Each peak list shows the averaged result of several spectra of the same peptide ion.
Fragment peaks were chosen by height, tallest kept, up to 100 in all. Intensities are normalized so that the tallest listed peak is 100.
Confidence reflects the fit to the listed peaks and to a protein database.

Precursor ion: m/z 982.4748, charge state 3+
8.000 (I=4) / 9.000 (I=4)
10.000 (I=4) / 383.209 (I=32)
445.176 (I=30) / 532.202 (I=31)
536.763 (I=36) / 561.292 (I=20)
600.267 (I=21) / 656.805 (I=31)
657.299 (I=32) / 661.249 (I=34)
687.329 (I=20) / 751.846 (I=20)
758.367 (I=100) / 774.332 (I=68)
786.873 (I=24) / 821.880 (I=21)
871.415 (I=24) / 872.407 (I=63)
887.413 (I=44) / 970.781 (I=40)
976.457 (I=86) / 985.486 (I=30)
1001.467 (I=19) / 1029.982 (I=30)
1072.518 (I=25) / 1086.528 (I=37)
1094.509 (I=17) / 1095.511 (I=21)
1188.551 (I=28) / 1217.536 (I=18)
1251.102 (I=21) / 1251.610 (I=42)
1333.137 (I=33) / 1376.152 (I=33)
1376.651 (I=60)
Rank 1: GHSYSEIINESLIESVDSLNPFMHAR (confident)
Molecular formula: C128H197N35O43S
Calculated mass: 2944.4025 Da
Explained intensity: 87%
Identified fragments:
| m/z | ion |
|---|---|
| 758.367 | y(6) |
| 976.457 | prec-18^3+ |
| 774.332 | b(7) |
| 872.407 | y(7) |
| 1376.651 | y(24)^2+ isotope |
| 887.413 | b(8) |
| 1251.610 | y(22)^2+ isotope |
| 1086.528 | y(19)^2+ |
| 536.763 | y(9)^2+ |
| 661.249 | b(6) |
| 1376.152 | y(24)^2+ |
| 657.299 | b(12)-17^2+ |
| 383.209 | y(3) |
| 656.805 | b(12)-18^2+ |
| 532.202 | b(5) |
| 445.176 | b(4) |
| 1029.982 | y(18)^2+ |
| 985.486 | y(8) |
| 1072.518 | y(9) |
| 871.415 | b(16)-17^2+ |
| 786.873 | b(14)^2+ |
| 600.267 | b(11)-18^2+ |
| 1251.102 | y(22)^2+ |
| 821.880 | b(15)-17^2+ |
| 687.329 | y(12)^2+ |
| 751.846 | y(13)^2+ |
| 1001.467 | b(9) |
| 1217.536 | b(11) |
| 1094.509 | b(20)^2+ |

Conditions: Material from Zea mays was analysed. Fragmentation type: CID.